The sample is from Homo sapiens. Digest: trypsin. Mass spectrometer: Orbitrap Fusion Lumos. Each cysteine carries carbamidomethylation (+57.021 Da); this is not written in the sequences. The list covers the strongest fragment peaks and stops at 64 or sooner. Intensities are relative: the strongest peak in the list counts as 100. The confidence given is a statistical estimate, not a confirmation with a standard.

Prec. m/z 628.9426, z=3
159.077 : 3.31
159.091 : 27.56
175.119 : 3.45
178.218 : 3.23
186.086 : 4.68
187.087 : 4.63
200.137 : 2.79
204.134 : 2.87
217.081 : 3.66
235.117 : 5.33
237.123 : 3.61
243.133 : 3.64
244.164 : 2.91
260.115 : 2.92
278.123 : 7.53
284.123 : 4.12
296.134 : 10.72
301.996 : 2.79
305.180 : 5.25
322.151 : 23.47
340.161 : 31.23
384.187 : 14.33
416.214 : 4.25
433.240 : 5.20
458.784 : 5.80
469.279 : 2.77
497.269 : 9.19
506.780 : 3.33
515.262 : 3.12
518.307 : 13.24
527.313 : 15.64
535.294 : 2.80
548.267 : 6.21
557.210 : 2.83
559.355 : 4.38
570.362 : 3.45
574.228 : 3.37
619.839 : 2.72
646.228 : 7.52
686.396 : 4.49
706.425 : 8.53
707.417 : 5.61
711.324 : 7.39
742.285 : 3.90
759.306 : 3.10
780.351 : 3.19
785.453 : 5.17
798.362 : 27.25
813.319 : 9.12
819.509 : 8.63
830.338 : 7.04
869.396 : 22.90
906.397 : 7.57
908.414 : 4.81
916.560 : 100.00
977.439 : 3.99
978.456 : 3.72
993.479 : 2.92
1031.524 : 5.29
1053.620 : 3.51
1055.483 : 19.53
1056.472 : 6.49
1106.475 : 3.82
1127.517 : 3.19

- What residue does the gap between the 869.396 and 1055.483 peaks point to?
  The gap comes to 186.087. The residue that fits is tryptophan (W), residue mass 186.079.

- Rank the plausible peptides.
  {"GQCGENLAWASYDQTGK": 0.99}

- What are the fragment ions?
  159.091 -> imm. W, 186.086 -> b2, 204.134 -> y2, 305.180 -> y3, 416.214 -> y4-NH3, 433.240 -> y4, 548.267 -> y5, 646.228 -> b6, 711.324 -> y6, 742.285 -> b7-NH3, 759.306 -> b7, 780.351 -> y7-H2O, 798.362 -> y7, 813.319 -> b8-NH3, 830.338 -> b8, 869.396 -> y8, 1055.483 -> y9
Apparently also in the isolation window: TTHPLFVIATR, 2+, precursor 628.36. Ions: 175.119 -> y1, 340.161 -> b3, 559.355 -> y5, 706.425 -> y6, 819.509 -> y7, 916.560 -> y8, 1053.620 -> y9